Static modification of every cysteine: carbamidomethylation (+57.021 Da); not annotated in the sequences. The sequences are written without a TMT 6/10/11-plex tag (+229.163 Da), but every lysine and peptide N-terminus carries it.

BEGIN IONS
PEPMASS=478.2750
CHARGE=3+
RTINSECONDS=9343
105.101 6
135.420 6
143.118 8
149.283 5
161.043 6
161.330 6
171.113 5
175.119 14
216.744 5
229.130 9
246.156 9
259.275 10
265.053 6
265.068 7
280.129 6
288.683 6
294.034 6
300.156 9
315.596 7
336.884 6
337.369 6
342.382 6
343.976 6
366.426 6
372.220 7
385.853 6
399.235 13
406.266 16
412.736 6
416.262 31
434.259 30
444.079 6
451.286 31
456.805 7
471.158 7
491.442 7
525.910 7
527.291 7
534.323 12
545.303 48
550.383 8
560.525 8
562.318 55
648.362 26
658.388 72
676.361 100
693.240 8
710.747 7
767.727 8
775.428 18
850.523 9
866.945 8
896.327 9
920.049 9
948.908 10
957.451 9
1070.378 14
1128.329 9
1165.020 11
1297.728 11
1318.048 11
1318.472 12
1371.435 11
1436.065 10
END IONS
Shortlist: {"GFQNVLEGLAR": 0.99}
Calculated monoisotopic mass: 1431.8037 Da | Precursor mass error: -0.4 ppm | Matched intensity: 57% | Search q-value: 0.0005 | Source protein: Peroxin-19 (MGAL_10B046529, A0A8B6H8H9) | Neutral mass: 1431.803 Da
Explained peaks:
| m/z | ion |
|---|---|
| 143.118 | internal GL-CO |
| 171.113 | internal GL |
| 175.119 | y1 |
| 229.130 | y2-NH3 |
| 246.156 | y2 |
| 300.156 | internal LEG |
| 399.235 | y4-NH3 |
| 406.266 | a2 |
| 416.262 | y4 |
| 434.259 | b2 |
| 527.291 | y5-H2O |
| 534.323 | a3 |
| 545.303 | y5 |
| 562.318 | b3 |
| 648.362 | a4 |
| 658.388 | y6 |
| 676.361 | b4 |
| 775.428 | b5 |

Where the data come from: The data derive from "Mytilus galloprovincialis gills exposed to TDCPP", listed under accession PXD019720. The sample originates from Mytilus galloprovincialis. The digestion used trypsin. Mass spectrometer used: LTQ Orbitrap Elite.